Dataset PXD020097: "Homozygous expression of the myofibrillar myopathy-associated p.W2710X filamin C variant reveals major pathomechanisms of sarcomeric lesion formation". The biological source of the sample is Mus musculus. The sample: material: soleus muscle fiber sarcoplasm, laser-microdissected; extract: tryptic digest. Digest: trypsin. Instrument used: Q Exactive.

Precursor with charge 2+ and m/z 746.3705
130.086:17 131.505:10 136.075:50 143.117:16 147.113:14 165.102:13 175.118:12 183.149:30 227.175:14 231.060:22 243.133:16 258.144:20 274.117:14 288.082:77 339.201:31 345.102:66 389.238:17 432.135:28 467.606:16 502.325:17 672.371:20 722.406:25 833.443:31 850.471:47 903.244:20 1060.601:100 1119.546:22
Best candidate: (fo)-SDGGSPIQGYIIEK [0.90]
Elemental formula: C65H102N16O24 | Mass error: +0.8 ppm | Explained intensity: 80% | Protein: Titin (Ttn, A2ASS6) | Location: 17109-17122 | Protein's organism: Mus musculus | Residues the ladder does not order: S1-D2, P6-I7, G9-Y10, I12-E13
Identified fragments:
147.113 → y1+
389.238 → y3+
502.325 → y4+
722.406 → y6+
850.471 → y7+
1060.601 → y9+
231.060 → b2+
288.082 → b3+
345.102 → b4+
432.135 → b5+
130.086 → y1-NH3+
258.144 → y2-H2O+
833.443 → y7-NH3+
227.175 → int(II)
243.133 → int(IE)
339.201 → int(PIQ)
672.371 → int(PIQGYI)
136.075 → Imm-Y